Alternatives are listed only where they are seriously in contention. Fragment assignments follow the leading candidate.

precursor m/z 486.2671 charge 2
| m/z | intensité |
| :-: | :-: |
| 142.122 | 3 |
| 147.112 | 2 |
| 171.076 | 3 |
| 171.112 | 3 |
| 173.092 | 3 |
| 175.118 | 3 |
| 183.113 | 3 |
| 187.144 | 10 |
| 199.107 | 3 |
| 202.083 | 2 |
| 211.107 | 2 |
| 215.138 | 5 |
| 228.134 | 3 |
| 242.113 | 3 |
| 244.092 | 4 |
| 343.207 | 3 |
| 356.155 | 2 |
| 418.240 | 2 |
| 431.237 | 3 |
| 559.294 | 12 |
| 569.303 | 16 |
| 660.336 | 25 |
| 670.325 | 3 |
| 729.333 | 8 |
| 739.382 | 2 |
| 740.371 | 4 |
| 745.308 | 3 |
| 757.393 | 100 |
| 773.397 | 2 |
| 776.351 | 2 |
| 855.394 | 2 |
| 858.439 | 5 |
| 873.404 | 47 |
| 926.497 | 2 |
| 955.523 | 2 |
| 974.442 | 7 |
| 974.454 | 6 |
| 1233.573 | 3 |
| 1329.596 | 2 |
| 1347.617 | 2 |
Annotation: y1 (175.12); y3 (431.24); y4 (559.29); y5 (660.34); y6 (757.39); y7 (858.44); b2 (215.14); y6-H2O (739.38); y6-NH3 (740.37); a2 (187.14); internal TP-CO (171.11); internal TP (199.11)
Proposed peptides:
#1 ITPTQQQR 0.99
PTMs: none | Error: +0.1 ppm | Explained intensity: 55% | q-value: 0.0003 | From protein: Toll-interacting protein (TOLLIP, Q9H0E2) | Position in protein: 24-31 | Protein's organism: Homo sapiens

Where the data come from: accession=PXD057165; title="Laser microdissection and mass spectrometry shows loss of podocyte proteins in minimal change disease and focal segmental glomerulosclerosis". The biological source of the sample is Homo sapiens. Sample conditions: material: kidney glomeruli (laser-microdissected, FFPE biopsy); clinical group: membranous nephropathy. Enzyme used for proteolysis: trypsin. The instrument was Q Exactive.